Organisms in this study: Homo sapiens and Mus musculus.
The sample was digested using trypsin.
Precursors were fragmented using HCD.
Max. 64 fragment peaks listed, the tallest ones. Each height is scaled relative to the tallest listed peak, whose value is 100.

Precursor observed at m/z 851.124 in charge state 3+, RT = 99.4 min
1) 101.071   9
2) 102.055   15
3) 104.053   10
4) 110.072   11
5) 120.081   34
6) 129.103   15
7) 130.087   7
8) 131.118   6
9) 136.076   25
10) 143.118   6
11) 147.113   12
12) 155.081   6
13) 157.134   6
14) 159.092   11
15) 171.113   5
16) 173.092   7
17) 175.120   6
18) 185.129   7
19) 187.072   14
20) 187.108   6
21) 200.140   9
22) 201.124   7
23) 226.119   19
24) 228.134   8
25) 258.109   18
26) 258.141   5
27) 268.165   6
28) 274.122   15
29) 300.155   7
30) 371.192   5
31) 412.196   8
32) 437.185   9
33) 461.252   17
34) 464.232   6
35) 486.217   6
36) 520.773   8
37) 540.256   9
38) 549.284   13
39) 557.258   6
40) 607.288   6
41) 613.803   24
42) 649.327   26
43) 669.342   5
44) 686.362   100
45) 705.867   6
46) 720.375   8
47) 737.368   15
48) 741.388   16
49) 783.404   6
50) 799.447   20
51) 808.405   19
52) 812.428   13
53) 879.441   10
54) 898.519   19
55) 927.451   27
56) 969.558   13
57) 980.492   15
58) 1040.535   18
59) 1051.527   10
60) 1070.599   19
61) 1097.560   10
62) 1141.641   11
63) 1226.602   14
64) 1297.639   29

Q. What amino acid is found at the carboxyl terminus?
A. K, that is, lysine.

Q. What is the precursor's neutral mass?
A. Neutral mass: 2550.350 Da; formula: (m/z − 1.00728) × 3.

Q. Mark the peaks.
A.
147.11	y(1) +K
461.25	y(3) +WQ
686.36	y(5) +PQ
799.45	y(6) +I
898.52	y(7) +V
969.56	y(8) +A
1070.60	y(9) +T
1141.64	y(10) +A
741.39	b(6)
812.43	b(7) +A
927.45	b(8) +D
464.23	b(8)++
1040.54	b(9) +L
520.77	b(9)++
1097.56	b(10) +G
549.28	b(10)++
1226.60	b(11) +E
613.80	b(11)++
1297.64	b(12) +A
649.33	b(12)++
705.87	b(13)++ +L
129.10	y(1)-H2O
130.09	y(1)-NH3
258.14	y(2)-NH3
669.34	y(5)-NH3
783.40	b(15)-NH3++
187.11	a(2)
143.12	int. LG-CO
155.08	int. AT-H2O
157.13	int. IA-CO
171.11	int. LG
173.09	int. AT
185.13	int. IA
187.07	int. AD
200.14	int. VQ-CO
226.12	int. PQ
228.13	int. VQ
258.11	int. GEA
300.16	int. IAD
371.19	int. LGEA
412.20	int. PQW
540.26	int. PQWQ
101.07	imm(Q)
102.06	imm(E)
159.09	imm(W)

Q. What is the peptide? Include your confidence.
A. {"DVQREIADLGEALATAVIPQWQK": 0.99}

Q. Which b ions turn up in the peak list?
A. b6, b7, b8, b9, b10, b11, b12 and b13.

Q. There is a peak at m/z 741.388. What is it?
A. That's b(6) at m/z 741.388, in other words the first 6 residues (DVQREI), charge 1+.

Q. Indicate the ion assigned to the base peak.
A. The ion at m/z 686.362 is y(5), corresponding to the last 5 residues (PQWQK), charge 1+.

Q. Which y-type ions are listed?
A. y1, y3, y5, y6, y7, y8, y9 and y10.